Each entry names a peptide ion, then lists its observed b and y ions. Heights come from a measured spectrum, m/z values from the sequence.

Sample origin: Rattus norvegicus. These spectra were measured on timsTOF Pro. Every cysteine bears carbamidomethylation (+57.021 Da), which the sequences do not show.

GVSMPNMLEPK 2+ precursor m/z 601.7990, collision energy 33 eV
1) [244.166] 62 [y_2]
2) [373.208] 71 [y_3]
3) [375.170] 92 [b_4]
4) [486.292] 50 [y_4]
5) [586.265] 51 [b_6]
6) [617.333] 30 [y_5]
7) [731.376] 27 [y_6]
8) [828.428] 100 [y_7]
9) [959.432] 34 [b_9]
10) [959.469] 80 [y_8]
11) [1046.501] 80 [y_9]

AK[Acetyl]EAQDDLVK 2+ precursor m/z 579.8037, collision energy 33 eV
1) [242.150] 34 [b_2]
2) [246.181] 48 [y_2]
3) [359.265] 31 [y_3]
4) [371.193] 46 [b_3]
5) [442.230] 17 [b_4]
6) [474.292] 46 [y_4]
7) [570.288] 26 [b_5]
8) [589.319] 25 [y_5]
9) [685.315] 10 [b_6]
10) [717.378] 76 [y_6]
11) [788.415] 64 [y_7]
12) [800.342] 16 [b_7]
13) [913.426] 30 [b_8]
14) [917.457] 100 [y_8]
15) [1012.495] 17 [b_9]

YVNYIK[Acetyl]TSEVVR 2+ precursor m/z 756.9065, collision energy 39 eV
1) [263.139] 100 [b_2]
2) [274.187] 26 [y_2]
3) [373.256] 75 [y_3]
4) [377.182] 99 [b_3]
5) [502.298] 75 [y_4]
6) [540.245] 74 [b_4]
7) [589.330] 29 [y_5]
8) [653.329] 74 [b_5]
9) [690.378] 71 [y_6]
10) [823.435] 34 [b_6]
11) [860.484] 86 [y_7]
12) [924.483] 44 [b_7]
13) [973.568] 62 [y_8]
14) [1136.631] 39 [y_9]
15) [1250.674] 24 [y_10]

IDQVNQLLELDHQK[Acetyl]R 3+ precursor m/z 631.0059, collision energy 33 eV
1) [229.118] 53 [b_2]
2) [305.675] 42 [y_4++]
3) [357.177] 44 [b_3]
4) [363.188] 94 [y_5++]
5) [419.730] 41 [y_6++]
6) [456.245] 49 [b_4]
7) [473.283] 80 [y_3]
8) [484.251] 44 [y_7++]
9) [540.793] 46 [y_8++]
10) [597.336] 56 [y_9++]
11) [610.342] 48 [y_4]
12) [661.365] 60 [y_10++]
13) [698.347] 28 [b_6]
14) [709.867] 59 [b_12++]
15) [718.386] 94 [y_11++]
16) [725.369] 38 [y_5]
17) [767.920] 100 [y_12++]
18) [773.897] 51 [b_13++]
19) [811.431] 35 [b_7]
20) [831.950] 52 [y_13++]
21) [838.453] 28 [y_6]
22) [889.463] 82 [y_14++]
23) [967.496] 57 [y_7]
24) [1053.557] 30 [b_9]
25) [1080.580] 47 [y_8]
26) [1193.664] 37 [y_9]
27) [1321.722] 20 [y_10]

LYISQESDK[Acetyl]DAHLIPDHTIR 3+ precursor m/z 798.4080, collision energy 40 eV
1) [277.155] 70 [b_2]
2) [288.203] 14 [y_2]
3) [390.239] 48 [b_3]
4) [477.271] 52 [b_4]
5) [526.310] 71 [y_4]
6) [551.312] 28 [y_9++]
7) [586.830] 39 [y_10++]
8) [605.329] 32 [b_5]
9) [641.337] 19 [y_5]
10) [644.344] 24 [y_11++]
11) [715.333] 8 [b_12++]
12) [729.397] 37 [y_12++]
13) [734.372] 17 [b_6]
14) [738.389] 79 [y_6]
15) [771.875] 36 [b_13++]
16) [786.910] 49 [y_13++]
17) [821.404] 19 [b_7]
18) [830.426] 34 [y_14++]
19) [851.473] 26 [y_7]
20) [894.947] 49 [y_15++]
21) [936.431] 30 [b_8]
22) [958.977] 35 [y_16++]
23) [964.557] 63 [y_8]
24) [1002.493] 84 [y_17++]
25) [1002.987] 100 [b_17++]
26) [1059.035] 46 [y_18++]
27) [1101.616] 32 [y_9]
28) [1140.566] 29 [y_19++]
29) [1172.653] 16 [y_10]
30) [1221.563] 7 [b_10]
31) [1287.680] 14 [y_11]
32) [1542.743] 25 [b_13]

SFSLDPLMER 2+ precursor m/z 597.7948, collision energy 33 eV
1) [304.162] 60 [y_2]
2) [322.140] 62 [b_3]
3) [435.202] 22 [y_3]
4) [550.251] 42 [b_5]
5) [645.339] 100 [y_5]
6) [760.366] 81 [y_6]
7) [760.388] 32 [b_7]
8) [873.450] 60 [y_7]
9) [960.482] 15 [y_8]